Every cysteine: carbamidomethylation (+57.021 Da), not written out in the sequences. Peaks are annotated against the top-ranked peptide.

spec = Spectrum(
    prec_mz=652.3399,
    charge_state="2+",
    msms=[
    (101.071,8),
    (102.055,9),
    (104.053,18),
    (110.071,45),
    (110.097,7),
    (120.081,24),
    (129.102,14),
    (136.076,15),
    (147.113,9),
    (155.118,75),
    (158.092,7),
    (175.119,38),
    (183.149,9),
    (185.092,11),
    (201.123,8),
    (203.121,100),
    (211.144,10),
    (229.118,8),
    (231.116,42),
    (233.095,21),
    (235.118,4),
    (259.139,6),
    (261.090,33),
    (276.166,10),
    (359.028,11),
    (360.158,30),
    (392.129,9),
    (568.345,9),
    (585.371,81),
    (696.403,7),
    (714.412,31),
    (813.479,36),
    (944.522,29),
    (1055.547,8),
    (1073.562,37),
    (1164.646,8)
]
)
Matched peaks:
ion	m/z
y(1)	175.12
y(2)	276.17
y(5)	585.37
y(6)	714.41
y(7)	813.48
y(8)	944.52
y(9)	1073.56
b(2)	231.12
b(3)	360.16
y(1)-NH3	158.09
y(2)-NH3	259.14
y(5)-NH3	568.35
y(6)-H2O	696.40
y(9)-H2O	1055.55
a(2)	203.12
internal PL-CO	183.15
internal VT	201.12
internal PL	211.14
internal VE	229.12
internal ME-CO	233.10
internal ME	261.09
internal MEM	392.13
imm E	102.06
imm M	104.05
Leading candidate: VMEMVEPLVTR
Confidence: 99%
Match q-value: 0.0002
Species: Rattus norvegicus
Observed mass: 1302.665 Da

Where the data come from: Sample: Rattus norvegicus. The sample: method: nanoLC-MS/MS, data-dependent acquisition, label-free. The sample was digested using trypsin.